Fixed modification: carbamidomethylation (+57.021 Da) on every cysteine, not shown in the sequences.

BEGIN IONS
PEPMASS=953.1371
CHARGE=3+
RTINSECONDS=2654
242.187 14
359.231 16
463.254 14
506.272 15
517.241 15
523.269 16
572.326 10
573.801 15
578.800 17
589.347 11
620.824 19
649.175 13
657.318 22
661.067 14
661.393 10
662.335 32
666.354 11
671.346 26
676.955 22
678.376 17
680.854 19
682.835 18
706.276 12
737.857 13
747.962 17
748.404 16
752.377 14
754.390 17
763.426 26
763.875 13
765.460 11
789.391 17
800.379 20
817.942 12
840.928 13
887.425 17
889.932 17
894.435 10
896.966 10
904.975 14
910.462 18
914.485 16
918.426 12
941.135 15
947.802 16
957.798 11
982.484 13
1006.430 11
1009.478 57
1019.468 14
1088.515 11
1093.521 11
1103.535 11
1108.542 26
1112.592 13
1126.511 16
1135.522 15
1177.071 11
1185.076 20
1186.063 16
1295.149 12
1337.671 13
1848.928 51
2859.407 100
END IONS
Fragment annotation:
  506.272 y4
  763.426 y7 +SAV
  1009.478 y9 +DM
  1108.542 y10 +V
  800.379 y14²⁺
  242.187 b2 +LK
  1848.928 b17
  982.484 b18²⁺ +D
  1135.522 y21-H2O²⁺
  666.354 b6-H2O
  620.824 b12-H2O²⁺
  671.346 b13-H2O²⁺
  463.254 int LTTF
Candidate sequences:
1. LKEAQNSAAMLTTFNEVDMSAVM(+15.99)ALR (0.55)
2. LKEAQNSAAMLTTFNEVDM(+15.99)SAVMALR (0.30)
The peaks do not settle the modification site.
Source protein: Dihydrolipoyllysine-residue succinyltransferase component of 2-oxoglutarate dehydrogenase complex (sucB, A0A0H3C529)
Residues: 189-214
Precursor neutral mass: 2856.389 Da

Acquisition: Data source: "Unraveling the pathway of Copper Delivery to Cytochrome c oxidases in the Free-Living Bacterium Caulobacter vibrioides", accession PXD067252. The analysed material came from Caulobacter vibrioides NA1000. The sample: strain: NA1000; material: whole cells. Protease for the digest: trypsin. MS used: timsTOF Pro.